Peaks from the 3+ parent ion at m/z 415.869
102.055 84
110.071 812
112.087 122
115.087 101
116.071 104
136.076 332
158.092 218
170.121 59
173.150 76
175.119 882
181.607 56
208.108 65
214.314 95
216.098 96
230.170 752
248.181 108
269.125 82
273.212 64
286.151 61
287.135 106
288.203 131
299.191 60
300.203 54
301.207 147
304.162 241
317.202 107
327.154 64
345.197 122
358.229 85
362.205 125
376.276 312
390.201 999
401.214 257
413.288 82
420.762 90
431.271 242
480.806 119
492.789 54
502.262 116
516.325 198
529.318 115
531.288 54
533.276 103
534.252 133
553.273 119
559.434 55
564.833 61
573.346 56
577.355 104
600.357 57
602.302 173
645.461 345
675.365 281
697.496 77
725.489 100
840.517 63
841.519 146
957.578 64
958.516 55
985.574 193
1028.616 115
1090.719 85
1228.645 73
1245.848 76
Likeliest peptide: [TMT6plex]-C[Carbamidomethyl]PPC[Carbamidomethyl]TPER
ID confidence: 0.99
Other possibilities: none in contention
Mods: a TMT 6/10/11-plex tag on the N-terminus, carbamidomethylation on C1 and carbamidomethylation on C4
Formula: C48[13C]4H85N14[15N]O16S2
Explained intensity: 37%
Protein match: Insulin-like growth factor-binding protein 2 (IGFBP2, P18065)
Residues: 42-49
Protein's organism: Homo sapiens
Peak assignments:
175.12: y1
304.16: y2
401.21: y3
502.26: y4
390.20: b1
158.09: y1-NH3
286.15: y2-H2O
287.14: y2-NH3
362.21: a1
102.06: immonium E
112.09: immonium R-NH3
230.17: whole tag

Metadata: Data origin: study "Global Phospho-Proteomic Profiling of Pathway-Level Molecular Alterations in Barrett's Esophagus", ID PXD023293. Sample species: Homo sapiens. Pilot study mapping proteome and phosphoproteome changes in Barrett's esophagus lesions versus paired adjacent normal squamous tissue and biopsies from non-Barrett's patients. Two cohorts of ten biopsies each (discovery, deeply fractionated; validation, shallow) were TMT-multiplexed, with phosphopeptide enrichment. Sample conditions: material: esophageal biopsy; multiplexed: Barrett's esophagus, paired adjacent normal and non-Barrett's control biopsies. Digestion of the proteins employed trypsin. The data come from Q Exactive HF-X. Fragments with a clear isotope pattern were recalculated as singly charged ions.